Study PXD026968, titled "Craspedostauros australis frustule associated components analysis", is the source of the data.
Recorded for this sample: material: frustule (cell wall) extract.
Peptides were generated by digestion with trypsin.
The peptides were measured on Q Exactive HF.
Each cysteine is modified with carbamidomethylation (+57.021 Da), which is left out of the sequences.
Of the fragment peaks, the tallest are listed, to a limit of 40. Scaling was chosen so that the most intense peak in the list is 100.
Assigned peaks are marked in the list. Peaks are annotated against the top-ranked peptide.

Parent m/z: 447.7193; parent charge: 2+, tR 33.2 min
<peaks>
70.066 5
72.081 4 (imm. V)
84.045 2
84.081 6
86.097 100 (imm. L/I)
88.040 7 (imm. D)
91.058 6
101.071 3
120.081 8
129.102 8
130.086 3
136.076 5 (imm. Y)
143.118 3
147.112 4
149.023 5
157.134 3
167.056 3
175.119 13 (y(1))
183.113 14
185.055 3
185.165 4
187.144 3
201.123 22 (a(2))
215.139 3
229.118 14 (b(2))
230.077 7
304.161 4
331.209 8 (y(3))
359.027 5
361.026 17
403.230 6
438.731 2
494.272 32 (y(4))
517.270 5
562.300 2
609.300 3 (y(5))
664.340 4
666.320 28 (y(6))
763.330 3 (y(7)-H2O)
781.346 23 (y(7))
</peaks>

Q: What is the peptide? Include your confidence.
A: LDGDYGVR (prob. 99%)